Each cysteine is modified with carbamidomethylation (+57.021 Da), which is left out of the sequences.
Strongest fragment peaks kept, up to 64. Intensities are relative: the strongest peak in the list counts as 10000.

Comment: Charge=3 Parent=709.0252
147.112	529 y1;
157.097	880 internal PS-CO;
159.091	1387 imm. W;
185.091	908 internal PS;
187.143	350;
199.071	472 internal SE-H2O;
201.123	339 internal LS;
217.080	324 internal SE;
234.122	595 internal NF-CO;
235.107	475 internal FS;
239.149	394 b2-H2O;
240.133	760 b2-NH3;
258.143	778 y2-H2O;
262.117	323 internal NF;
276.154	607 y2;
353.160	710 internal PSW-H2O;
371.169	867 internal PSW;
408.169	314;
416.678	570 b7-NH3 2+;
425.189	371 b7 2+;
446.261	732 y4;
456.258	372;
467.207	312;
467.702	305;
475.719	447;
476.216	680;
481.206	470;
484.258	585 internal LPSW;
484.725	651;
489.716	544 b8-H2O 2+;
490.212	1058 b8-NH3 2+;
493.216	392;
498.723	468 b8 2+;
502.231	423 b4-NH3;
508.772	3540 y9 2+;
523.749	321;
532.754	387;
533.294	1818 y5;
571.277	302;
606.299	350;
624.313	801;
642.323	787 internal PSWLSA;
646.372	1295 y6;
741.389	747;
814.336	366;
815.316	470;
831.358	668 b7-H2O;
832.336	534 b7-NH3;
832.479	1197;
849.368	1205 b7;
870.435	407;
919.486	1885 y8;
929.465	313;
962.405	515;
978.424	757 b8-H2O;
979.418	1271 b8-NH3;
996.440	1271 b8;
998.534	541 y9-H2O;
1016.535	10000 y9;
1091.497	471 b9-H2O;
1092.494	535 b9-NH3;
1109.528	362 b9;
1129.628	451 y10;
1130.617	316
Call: QKDFSENFLPSWLSAVEK
Estimated confidence: 99%
Mods: none
Monoisotopic mass: 2124.0528 Da
Mass error: +0.5 ppm
Observed mass: 2124.054 Da
Residues whose order the peaks leave open: Q1-N7, S11-W12, A15-V16

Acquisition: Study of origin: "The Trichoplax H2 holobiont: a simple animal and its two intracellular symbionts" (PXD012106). The biological source of the sample is Trichoplax sp. H2. Protease for the digest: trypsin. Spectra from Q Exactive, fragmentation method HCD.